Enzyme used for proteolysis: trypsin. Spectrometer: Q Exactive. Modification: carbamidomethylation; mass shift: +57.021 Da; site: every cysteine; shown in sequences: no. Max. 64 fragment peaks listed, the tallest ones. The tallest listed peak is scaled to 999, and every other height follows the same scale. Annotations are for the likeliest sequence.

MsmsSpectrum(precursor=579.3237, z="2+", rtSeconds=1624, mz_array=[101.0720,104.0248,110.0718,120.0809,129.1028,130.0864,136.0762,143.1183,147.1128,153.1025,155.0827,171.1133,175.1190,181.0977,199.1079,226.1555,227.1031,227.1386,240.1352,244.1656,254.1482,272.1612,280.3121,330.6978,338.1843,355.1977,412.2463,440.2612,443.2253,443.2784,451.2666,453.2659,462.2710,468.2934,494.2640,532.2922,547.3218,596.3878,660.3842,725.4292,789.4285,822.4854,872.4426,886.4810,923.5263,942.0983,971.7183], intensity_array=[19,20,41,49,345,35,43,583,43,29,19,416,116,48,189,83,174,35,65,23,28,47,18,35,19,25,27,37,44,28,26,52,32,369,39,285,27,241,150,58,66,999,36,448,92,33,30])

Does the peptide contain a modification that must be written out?
Yes; oxidation on M8.

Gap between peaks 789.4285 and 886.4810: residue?
Delta = 97.0525; match: proline (P) (residue mass 97.0528).

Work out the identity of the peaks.
- 175.12: y1 +R
- 532.29: y4 +PM(+15.99)I
- 660.38: y5 +K
- 330.70: y5 2+
- 789.43: y6 +E
- 886.48: y7 +P
- 494.26: y8 2+ +T
- 171.11: b2 +GL
- 272.16: b3 +T
- 468.29: y4-CH4SO
- 596.39: y5-CH4SO
- 725.43: y6-CH4SO
- 822.49: y7-CH4SO
- 923.53: y8-CH4SO
- 462.27: y8-CH4SO 2+
- 153.10: b2-H2O
- 254.15: b3-H2O
- 143.12: a2
- 244.17: a3
- 547.32: prec-CH4SO 2+
- 355.20: internal-PEK

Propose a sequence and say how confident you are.
GLTPEKPM(+15.99)IR (confidence 99%)

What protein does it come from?
Putative 2-oxoacid-flavodoxin fused oxidoreductase:conserved protein 4Fe-4S cluster binding protein (ydbK, A0A0B7GX55, Treponema phagedenis), residues 208 to 217 (shared; other genes: 2).

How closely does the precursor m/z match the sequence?
Calculation gives m/z 579.3210, hence an error of +4.7 ppm.

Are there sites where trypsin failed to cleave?
There are none.